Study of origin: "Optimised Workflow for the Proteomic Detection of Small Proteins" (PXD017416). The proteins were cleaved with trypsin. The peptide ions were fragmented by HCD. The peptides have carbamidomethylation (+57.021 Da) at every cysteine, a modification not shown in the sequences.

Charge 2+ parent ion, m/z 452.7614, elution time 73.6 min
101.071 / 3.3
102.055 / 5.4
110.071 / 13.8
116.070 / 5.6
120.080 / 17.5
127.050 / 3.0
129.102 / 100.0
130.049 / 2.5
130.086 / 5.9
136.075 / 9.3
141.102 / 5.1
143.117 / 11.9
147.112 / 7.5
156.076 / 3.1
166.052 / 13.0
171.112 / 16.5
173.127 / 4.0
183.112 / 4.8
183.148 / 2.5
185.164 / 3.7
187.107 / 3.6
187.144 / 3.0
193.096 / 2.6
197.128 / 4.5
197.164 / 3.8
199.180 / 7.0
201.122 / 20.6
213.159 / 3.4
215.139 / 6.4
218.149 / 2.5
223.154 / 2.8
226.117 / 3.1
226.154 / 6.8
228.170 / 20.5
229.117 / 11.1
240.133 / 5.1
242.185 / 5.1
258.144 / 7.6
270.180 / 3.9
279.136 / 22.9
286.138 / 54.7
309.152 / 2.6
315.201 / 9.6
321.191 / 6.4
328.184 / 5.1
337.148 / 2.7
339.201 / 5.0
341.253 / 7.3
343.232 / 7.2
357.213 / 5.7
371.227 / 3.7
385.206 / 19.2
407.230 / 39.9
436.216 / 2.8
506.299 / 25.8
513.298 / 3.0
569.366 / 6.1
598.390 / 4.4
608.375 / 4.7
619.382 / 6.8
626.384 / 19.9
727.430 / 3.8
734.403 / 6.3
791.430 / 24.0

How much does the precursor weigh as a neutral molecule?
Taking the proton mass 1.00728 off the m/z and then multiplying by 2 gives 903.508 Da.

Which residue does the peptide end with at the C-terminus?
The residue is methionine (M).

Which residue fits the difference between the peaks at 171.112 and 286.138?
The distance between the peaks is 115.026, which fits the residue mass of aspartate (D), 115.027.

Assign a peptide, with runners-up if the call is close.
IGDIVKIM[Oxidation] (0.99)

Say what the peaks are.
102.055 is y1-CH4SO, 143.117 is a2, 166.052 is y1, 171.112 is b2, 215.139 is y2-CH4SO, 258.144 is a3, 279.136 is y2, 286.138 is b3, 328.184 is int. DIV, 341.253 is int. IVK, 343.232 is y3-CH4SO, 385.206 is int. GDIV, 407.230 is y3, 506.299 is y4, 598.390 is a6, 608.375 is b6-H2O, 619.382 is y5, 626.384 is b6, 727.430 is y7-CH4SO, 734.403 is y6, 791.430 is y7